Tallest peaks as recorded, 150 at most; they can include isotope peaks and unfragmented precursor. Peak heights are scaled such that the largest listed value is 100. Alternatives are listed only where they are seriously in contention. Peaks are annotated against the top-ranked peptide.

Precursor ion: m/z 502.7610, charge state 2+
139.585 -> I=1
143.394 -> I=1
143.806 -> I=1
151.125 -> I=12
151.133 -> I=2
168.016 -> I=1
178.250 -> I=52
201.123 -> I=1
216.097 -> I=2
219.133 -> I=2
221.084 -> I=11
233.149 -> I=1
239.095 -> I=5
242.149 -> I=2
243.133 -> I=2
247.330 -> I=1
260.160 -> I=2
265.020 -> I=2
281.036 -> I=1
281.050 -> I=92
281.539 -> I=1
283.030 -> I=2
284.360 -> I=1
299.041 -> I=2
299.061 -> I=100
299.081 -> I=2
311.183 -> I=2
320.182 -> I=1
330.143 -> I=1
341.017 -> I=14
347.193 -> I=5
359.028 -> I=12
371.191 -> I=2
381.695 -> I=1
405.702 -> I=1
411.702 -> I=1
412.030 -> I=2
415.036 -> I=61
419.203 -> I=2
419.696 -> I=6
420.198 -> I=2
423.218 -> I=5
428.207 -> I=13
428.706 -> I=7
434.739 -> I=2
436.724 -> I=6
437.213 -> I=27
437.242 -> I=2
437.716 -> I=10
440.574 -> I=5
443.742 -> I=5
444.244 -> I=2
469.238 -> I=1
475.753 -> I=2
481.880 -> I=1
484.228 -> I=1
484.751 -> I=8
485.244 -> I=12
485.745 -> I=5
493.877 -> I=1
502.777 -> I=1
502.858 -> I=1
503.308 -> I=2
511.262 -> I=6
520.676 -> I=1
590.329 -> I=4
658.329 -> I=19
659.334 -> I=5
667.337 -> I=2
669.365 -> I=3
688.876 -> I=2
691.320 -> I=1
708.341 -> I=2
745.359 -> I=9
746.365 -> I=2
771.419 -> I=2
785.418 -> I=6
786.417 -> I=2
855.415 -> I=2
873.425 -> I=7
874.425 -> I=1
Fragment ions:
mz,ion
260.160,y(2) +QL
347.193,y(3) +S
311.183,b(3) +GPR
511.262,b(5) +EA
658.329,b(6) +F
745.359,b(7) +S
873.425,b(8) +Q
437.213,b(8)^2+
242.149,y(2)-18
243.133,y(2)-17
855.415,b(8)-18
428.207,b(8)-18^2+
428.706,b(8)-18^2+ M+1
437.716,b(8)^2+ M+1
659.334,b(6) M+1
746.365,b(7) M+1
874.425,b(8) M+1
Candidate peptides:
1) GPREAFSQL (prob. 98%)
Theoretical neutral mass: 1003.5087 Da | Error: -1.2 ppm | Share of listed intensity explained: 20% | Bond coverage: 5 of 8 | From protein: Zinc finger and SCAN domain-containing protein 29 (ZSCAN29, Q8IWY8) | Protein's organism: Homo sapiens

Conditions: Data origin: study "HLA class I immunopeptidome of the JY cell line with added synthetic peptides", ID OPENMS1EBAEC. Sample: Homo sapiens. Sample conditions: strain: JY cell line. Take into account that no protease digestion was applied to these peptides. Dissociation method: CID.